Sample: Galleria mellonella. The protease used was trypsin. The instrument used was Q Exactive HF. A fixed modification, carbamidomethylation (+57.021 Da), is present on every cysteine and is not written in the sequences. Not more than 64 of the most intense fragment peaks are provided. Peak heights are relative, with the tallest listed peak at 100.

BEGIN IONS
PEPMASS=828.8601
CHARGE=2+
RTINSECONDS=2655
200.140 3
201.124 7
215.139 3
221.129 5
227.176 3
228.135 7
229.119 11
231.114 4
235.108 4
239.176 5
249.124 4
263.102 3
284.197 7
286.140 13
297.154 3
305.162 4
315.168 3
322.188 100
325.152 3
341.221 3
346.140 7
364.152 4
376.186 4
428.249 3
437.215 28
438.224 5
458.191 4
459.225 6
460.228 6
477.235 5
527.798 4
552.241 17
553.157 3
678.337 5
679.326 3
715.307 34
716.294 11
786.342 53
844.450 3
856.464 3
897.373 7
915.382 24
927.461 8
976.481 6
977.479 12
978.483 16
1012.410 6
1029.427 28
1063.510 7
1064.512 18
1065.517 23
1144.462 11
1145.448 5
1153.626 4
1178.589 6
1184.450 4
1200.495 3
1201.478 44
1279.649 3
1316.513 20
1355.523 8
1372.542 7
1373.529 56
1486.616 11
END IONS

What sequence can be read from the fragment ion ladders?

In neutral form, the 2+ precursor at m/z 828.8601 has a mass of 1655.706 Da.

Starting from water plus a proton (19.018), the y series reads from the C-terminus:
y2 322.188: +303.170 = a gap, perhaps F + R
y3 437.215: +115.027 = D
y4 552.241: +115.026 = D
y5 715.307: +163.066 = Y
y6 786.342: +71.035 = A
y7 915.382: +129.040 = E
y8 1029.427: +114.045 = N
y9 1144.462: +115.035 = possibly D
y10 1201.478: +57.016 = G
y11 1316.513: +115.035 = D
y12 1373.529: +57.016 = G
y13 1486.616: +113.087 = L/I
MH+ exceeds the last y ion by 170.10, corresponding to a gap, perhaps A + V, or G + L/I

Here is the b series, read from the N-terminus and starting from a proton (1.007):
b? 284.197: +283.190 = a gap (residues unknown)
b? 341.221: +57.024 = G

These singly charged ions give only part of the sequence: <gap 170.10>LGDG<gap 115.035>NEAYDD<gap 303.170>. I and L are not distinguished.

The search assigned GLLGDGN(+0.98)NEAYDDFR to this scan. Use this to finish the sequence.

Gap 170.10 -> GL (170.106)
Gap 115.035 -> N(+0.98) (115.027)
Gap 303.170 -> FR (303.170)
Whole peptide: calculated 1655.706 Da, measured 1655.706.

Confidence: firm, 98%
Assignments: 322.188 is y2; 437.215 is y3; 552.241 is y4; 715.307 is y5; 786.342 is y6; 915.382 is y7; 458.191 is y7++; 1029.427 is y8; 1144.462 is y9; 1201.478 is y10; 1316.513 is y11; 1373.529 is y12; 1486.616 is y13; 284.197 is b3; 341.221 is b4; 305.162 is y2-NH3; 897.373 is y7-H2O; 1012.410 is y8-NH3; 1184.450 is y10-NH3; 1355.523 is y12-H2O; 227.176 is internal-LL; 235.108 is internal-AY; 263.102 is internal-DF; 286.140 is internal-LGD; 346.140 is internal-EAY-H2O; 364.152 is internal-EAY